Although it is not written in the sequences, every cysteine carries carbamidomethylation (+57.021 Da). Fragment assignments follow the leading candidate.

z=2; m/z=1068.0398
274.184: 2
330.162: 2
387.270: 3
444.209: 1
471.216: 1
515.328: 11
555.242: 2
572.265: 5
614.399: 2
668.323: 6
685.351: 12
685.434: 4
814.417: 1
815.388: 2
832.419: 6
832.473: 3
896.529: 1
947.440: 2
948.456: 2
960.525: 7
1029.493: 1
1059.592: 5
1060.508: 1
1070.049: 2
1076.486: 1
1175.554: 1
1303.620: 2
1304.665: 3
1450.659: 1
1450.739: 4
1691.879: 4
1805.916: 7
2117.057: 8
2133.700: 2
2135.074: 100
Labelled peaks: {"274.184": "y2 +VR", "387.270": "y3 +L", "515.328": "y4 +Q", "614.399": "y5 +V", "685.434": "y6 +A", "832.473": "y7 +M(ox)", "960.525": "y8 +Q", "1059.592": "y9 +V", "1450.739": "y12 +FDE", "1691.879": "y14 +QL", "1805.916": "y15 +N", "330.162": "b3 +TDI", "444.209": "b4 +N", "572.265": "b5 +Q", "685.351": "b6 +L", "832.419": "b7 +F", "947.440": "b8 +D", "1076.486": "b9 +E", "1175.554": "b10 +V", "1303.620": "b11 +Q", "1450.659": "b12 +M(ox)", "896.529": "y8-CH4SO", "555.242": "b5-NH3", "668.323": "b6-NH3", "814.417": "b7-H2O", "815.388": "b7-NH3", "2135.074": "parent", "471.216": "int DINQ"}
Top candidate: TDINQLFDEVQM(ox)AVQLVR (high)
Elemental formula: C92H151N25O31S
Calculated monoisotopic mass: 2134.0729 Da
Precursor mass error: -3.7 ppm
Backbone bonds with an ion: 14 of 17
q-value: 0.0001
Residues the ladder does not order: T1-I3, V17-R18

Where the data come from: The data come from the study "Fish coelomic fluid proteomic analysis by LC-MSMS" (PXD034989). The peptides result from digestion with trypsin. Instrument = timsTOF Pro.